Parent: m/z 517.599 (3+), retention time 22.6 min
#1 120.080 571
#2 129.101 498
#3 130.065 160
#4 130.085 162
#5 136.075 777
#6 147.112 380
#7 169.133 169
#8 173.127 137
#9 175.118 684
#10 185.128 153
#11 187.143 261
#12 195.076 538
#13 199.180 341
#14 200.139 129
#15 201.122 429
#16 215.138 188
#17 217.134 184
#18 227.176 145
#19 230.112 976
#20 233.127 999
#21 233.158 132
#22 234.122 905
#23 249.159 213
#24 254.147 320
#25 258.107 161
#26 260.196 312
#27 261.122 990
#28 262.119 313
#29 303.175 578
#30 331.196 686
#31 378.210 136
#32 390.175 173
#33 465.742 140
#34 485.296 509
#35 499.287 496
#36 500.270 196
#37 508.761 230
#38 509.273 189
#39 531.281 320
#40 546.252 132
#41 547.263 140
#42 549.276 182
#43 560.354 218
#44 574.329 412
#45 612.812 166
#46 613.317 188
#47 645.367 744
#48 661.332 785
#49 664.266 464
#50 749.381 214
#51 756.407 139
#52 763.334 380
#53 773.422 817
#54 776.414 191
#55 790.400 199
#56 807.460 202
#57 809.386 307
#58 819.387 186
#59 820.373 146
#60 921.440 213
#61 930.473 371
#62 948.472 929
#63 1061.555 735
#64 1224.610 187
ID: TQPYIGDDTSIGRK - secure
Modified residues: none
Formula: C66H107N19O24
Explained intensity: 28%
Protein: Phosphatidylinositol 3,4,5-trisphosphate 3-phosphatase and dual-specificity protein phosphatase daf-18 (daf-18, G5EE01)
Protein positions: 375-388
Species: Caenorhabditis elegans
Observed mass: 1549.775 Da
Labelled peaks: {"y1-H2O": 129.10, "y1-NH3": 130.09, "Imm-Y": 136.08, "y1": 147.11, "b2": 230.11, "y10^2": 531.28, "internal PYIGD": 546.25, "y5": 560.35, "y11^2": 612.81, "y11^2 iso1": 613.32, "y12^2": 661.33, "y7": 776.41, "y9": 948.47, "y10": 1061.56, "y11": 1224.61}

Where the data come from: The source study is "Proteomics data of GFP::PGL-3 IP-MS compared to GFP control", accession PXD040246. This one is from Caenorhabditis elegans. Conditions of this sample: material: embryos; treatment: heat stress (26 °C); extract: GFP-Trap immunoprecipitation. Protease for the digest: trypsin. MS instrument: Orbitrap Exploris 480 | fragmentation: HCD.